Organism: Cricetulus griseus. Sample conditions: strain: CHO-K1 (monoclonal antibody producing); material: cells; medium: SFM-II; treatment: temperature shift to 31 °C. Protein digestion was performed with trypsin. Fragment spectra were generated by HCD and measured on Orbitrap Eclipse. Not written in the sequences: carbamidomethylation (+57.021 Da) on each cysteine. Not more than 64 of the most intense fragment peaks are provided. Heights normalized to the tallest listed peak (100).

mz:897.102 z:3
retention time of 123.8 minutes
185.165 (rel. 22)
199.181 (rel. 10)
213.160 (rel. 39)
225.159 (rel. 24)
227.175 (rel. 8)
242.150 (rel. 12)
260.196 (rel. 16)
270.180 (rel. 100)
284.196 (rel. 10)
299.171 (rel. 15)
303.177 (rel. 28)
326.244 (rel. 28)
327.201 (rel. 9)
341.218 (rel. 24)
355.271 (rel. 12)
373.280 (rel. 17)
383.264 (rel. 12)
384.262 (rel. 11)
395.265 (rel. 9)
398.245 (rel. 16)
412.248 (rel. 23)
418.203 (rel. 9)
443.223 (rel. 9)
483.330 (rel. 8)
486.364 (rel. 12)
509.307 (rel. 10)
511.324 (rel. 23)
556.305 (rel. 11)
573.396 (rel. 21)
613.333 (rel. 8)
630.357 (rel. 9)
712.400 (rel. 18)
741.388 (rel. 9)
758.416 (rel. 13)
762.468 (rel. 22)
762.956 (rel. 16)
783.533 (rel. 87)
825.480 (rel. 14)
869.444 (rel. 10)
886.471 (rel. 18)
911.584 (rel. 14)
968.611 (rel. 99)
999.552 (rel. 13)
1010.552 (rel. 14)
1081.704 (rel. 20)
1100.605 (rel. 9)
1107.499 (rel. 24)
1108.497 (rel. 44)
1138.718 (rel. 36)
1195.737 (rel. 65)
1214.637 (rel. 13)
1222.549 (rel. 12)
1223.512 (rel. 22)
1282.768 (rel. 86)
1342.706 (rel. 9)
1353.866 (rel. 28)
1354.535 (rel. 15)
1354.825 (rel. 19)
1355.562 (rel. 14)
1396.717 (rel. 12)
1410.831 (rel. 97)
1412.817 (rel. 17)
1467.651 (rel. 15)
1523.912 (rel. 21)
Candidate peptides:
#1 ELCQSCATVQGLQNTLQQVLDQR: probable, 90%
PTMs: only the fixed ones
Theoretical neutral mass: 2688.2959 Da
Matched intensity: 10%
Cleavages seen: 9 of 22
Protein match: DNA fragmentation factor subunit alpha (Dffa, A0A8C2MJP3)
Position in protein: 160-182
Order taken from the database: E1-L12, V19-L20, Q22-R23
Marked peaks:
303.177: y2
418.203: y3
613.333: y5-NH3
630.357: y5
741.388: y6-NH3
758.416: y6
869.444: y7-NH3
886.471: y7
999.552: y8
1100.605: y9
1214.637: y10
1342.706: y11
Probably co-isolated: VAVLGASGGIGQPLSLLLK, charge 2, m/z 897.05; its peaks: y2 260.196, b3 270.180, y3 373.280, b4 383.264, y4 486.364, b6 511.324, y5 573.396, b9 712.400, y7 783.533, b10 825.480, y8 911.584, y9 968.611, y11 1138.718, y12 1195.737, y13 1282.768, y15 1410.831, y16 1523.912